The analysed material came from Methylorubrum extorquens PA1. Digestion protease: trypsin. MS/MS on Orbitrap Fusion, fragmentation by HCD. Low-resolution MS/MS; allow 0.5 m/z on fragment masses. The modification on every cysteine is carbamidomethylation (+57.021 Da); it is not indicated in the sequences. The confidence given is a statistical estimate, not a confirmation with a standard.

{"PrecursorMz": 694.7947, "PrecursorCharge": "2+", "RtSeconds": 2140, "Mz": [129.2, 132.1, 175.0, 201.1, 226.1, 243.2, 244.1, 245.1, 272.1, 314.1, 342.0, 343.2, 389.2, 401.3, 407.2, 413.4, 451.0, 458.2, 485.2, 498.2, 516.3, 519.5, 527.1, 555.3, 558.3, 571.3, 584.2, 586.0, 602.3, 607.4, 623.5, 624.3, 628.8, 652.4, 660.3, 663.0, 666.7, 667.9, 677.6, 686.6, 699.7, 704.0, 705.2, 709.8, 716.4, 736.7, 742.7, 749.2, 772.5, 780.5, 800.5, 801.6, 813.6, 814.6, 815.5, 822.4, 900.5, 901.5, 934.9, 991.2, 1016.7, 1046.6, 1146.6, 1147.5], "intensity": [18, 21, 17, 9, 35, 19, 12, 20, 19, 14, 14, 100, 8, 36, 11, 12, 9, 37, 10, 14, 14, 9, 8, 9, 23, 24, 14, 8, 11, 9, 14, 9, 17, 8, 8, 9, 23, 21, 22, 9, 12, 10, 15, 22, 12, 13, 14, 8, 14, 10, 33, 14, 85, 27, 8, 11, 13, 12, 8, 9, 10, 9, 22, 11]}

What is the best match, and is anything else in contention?
EDDESPSLDPER
Confidence in the match: confident, 99%

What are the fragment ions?
y1 at 175.0 | b2 at 245.1 | b3-H2O at 342.0 | y3 at 401.3 | y8++ at 451.0 | y4-H2O at 498.2 | y4 at 516.3 | b5-H2O at 558.3 | y6 at 716.4 | y7 at 813.6 | y7 isotope at 814.6 | y8 at 900.5

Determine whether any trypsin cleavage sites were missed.
No site was missed.

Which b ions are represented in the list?
b2.